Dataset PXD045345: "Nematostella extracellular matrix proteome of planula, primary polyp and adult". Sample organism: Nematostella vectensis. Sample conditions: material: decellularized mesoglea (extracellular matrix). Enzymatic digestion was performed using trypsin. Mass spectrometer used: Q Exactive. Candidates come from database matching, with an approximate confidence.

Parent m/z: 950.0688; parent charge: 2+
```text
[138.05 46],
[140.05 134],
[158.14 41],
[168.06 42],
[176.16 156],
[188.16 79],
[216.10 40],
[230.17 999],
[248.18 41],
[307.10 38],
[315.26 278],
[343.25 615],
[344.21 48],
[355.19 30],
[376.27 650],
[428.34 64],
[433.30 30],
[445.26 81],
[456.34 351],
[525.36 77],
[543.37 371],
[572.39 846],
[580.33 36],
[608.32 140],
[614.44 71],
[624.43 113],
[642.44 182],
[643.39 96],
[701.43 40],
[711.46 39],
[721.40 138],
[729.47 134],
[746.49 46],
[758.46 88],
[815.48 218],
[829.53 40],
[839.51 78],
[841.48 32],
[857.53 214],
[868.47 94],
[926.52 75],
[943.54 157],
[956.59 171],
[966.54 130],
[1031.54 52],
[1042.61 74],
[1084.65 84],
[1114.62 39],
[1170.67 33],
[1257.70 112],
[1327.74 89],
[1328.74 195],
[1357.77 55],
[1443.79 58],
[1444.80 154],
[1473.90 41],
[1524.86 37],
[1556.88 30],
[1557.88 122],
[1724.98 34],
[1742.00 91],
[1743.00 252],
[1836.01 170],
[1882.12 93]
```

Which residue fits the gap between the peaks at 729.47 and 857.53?
Delta = 128.06; match: glutamine (Q) (residue mass 128.06).

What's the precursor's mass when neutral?
(m/z − 1.00728) × 2 = 1898.123 Da.

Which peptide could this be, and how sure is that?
{"[TMT6plex]-IISVSQVQGGEPVK[TMT6plex]": "secure"}

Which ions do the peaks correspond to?
int(SQ) 216.10
cleaved tag 230.17
a1 315.26
b1 343.25
y1 376.27
a2 428.34
b2 456.34
b3-H2O 525.36
b3 543.37
y3 572.39
a4 614.44
b4-H2O 624.43
b4 642.44
b5-H2O 711.46
b5 729.47
y5 758.46
y6 815.48
a6 829.53
b6-H2O 839.51
b6 857.53
y7-NH3 926.52
y7 943.54
b7 956.59
y8 1042.61
b8 1084.65
y9 1170.67
y10 1257.70
b11 1327.74
y12 1443.79
y13 1556.88

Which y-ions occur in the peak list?
y1, y3, y5, y6, y7, y8, y9, y10, y12 and y13.

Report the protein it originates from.
Coatomer subunit delta (NEMVEDRAFT_v1g192736, A7SRJ1), residues 488 to 501 (not unique: other genes encoding it, 1).

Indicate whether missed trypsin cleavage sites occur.
No missed cleavages.